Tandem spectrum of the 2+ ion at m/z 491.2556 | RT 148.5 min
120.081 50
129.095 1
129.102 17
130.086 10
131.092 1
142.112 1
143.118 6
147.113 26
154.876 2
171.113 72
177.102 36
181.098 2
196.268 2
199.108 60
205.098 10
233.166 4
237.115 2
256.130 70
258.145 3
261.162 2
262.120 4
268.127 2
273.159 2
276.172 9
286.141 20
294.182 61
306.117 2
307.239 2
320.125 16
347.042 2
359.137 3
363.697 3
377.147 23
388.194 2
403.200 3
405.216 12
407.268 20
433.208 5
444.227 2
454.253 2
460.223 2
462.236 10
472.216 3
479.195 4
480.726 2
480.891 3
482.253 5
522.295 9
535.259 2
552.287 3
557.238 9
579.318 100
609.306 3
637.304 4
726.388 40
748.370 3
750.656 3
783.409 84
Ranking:
- (fo)-GIGFGDIFK, probability 85%
Modified residues: formylation on the N-terminus
Chemical formula: C47H68N10O13
Calculated monoisotopic mass: 980.4967 Da
Backbone bonds with an ion: 7 of 8
Protein match: CD2-associated protein (CD2AP, Q9Y5K6)
Position in protein: 213-221
Precursor neutral mass: 980.497 Da
Annotated peaks: Imm-F (120.081), y1-H2O (129.102), y1-NH3 (130.086), y1-NH3 isotope (131.092), y1 (147.113), a2 (171.113), internal GF-CO (177.102), b2-H2O (181.098), b2 (199.108), internal GF (205.098), internal IF-CO (233.166), b3 (256.130), internal IF (261.162), internal GFG (262.120), y2-H2O (276.172), internal GDI (286.141), y2 (294.182), internal FGD (320.125), y6^2 (363.697), internal GFGD (377.147), b4 (403.200), y3 (407.268), internal FGDI (433.208), b5 (460.223), precursor-H2O^2 (482.253), y4 (522.295), b6-H2O (557.238), y5 (579.318), y6 (726.388), y7 (783.409)

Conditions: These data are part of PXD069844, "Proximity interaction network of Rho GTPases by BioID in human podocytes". The material is from Homo sapiens. Conditions of this sample: material: immortalized podocytes, streptavidin pulldown; treatment: BioID bait Cdc42; genotype: wild type. Cleaved with trypsin. These spectra were measured on Orbitrap Fusion.